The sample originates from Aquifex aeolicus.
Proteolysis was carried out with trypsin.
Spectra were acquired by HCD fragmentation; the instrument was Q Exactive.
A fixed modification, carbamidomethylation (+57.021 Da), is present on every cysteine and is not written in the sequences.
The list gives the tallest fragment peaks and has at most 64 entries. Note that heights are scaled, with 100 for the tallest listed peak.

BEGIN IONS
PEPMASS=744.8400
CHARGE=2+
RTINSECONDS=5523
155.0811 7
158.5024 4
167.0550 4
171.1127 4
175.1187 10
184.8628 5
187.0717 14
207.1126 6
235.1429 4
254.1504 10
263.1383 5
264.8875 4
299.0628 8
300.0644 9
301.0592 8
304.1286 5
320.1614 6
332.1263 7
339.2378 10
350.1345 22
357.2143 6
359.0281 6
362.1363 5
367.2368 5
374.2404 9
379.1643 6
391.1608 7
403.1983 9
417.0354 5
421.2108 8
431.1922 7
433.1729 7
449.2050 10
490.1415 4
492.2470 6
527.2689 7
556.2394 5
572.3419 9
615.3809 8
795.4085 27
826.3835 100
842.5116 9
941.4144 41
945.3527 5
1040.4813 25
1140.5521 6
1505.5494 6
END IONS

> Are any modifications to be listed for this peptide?
Negative.

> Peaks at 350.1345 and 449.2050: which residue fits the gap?
Gap 99.0705: valine (V), residue mass 99.0684.

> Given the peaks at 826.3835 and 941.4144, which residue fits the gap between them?
The gap is 115.0309, which matches aspartate (D), residue mass 115.0269.

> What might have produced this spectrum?
EGYVVDPYNNYR
Reliability: 99%

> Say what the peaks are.
826.3835 [y6], 941.4144 [y7], 1040.4813 [y8], 350.1345 [b3], 187.0717 [b2], 175.1187 [y1], 449.2050 [b4], 421.2108 [a4], 431.1922 [b4-H2O], 332.1263 [b3-H2O], 320.1614 [internal GYV], 263.1383 [internal YV], 235.1429 [internal YV-CO]

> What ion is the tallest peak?
The peak at m/z 826.3835 comes from y6, that is, the last 6 residues (PYNNYR), charge 1+.

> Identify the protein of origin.
Glucanase (celY, O67401), residues 36 to 47.

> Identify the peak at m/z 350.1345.
The signal at m/z 350.1345 is annotated b3: the first 3 residues (EGY), charge 1+.

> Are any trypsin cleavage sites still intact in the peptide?
No missed sites.